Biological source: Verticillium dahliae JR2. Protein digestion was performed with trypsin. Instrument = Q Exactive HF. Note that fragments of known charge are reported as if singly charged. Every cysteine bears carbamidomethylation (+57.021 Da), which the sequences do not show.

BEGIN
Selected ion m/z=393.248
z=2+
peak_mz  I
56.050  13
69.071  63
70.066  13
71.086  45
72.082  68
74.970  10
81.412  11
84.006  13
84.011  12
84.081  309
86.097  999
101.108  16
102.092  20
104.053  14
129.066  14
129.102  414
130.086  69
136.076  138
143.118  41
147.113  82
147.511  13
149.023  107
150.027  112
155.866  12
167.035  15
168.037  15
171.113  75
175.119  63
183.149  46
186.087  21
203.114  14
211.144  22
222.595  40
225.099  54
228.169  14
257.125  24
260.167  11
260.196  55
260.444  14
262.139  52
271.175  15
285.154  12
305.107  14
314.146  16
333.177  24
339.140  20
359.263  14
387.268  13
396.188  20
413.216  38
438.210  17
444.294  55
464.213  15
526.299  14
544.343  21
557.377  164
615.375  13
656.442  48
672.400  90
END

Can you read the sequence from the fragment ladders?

Precursor neutral mass is 784.481 Da (m/z 393.248, charge state 2+).

Beginning at water plus a proton (19.018), read the y ions from the C-terminus:
y1 147.113: +128.095 = K
y2 260.196: +113.083 = L/I
y3 359.263: +99.067 = V
y5 544.343: +185.080 = a mass that would fit A + N, or G + Q
y6 615.375: +71.032 = A
y7 672.400: +57.025 = G
Last y ion to MH+: 113.09 = L/I

b series, reading in from the N-terminus, initial value a proton (1.007):
b2 171.113: +170.106 = a mass that would fit A + V, or G + L/I
b 526.299: +355.186 = an open gap
Delta (MH+ - H2O - last b): 241.18 = a mass that would fit K + L/I

Sequence with mass gaps: LGA[gap 185.080]VLK. Each L may be isoleucine.

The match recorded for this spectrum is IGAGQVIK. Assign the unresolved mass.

185.080 Da is GQ, whose residues add up to 185.080.
Total: 784.481 Da calculated, 784.481 Da from the precursor.

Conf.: very high, 99%
Annotated peaks:
72.082	Imm-V
84.081	Imm-K-NH3
86.097	Imm-L/I
101.108	Imm-K
129.066	int GA
129.102	y1-H2O
130.086	y1-NH3
143.118	a2
147.113	y1
171.113	b2
186.087	int GQ
257.125	int AGQ
260.196	y2
285.154	int GQV
314.146	int GAGQ
359.263	y3
526.299	b6
544.343	y5
615.375	y6
672.400	y7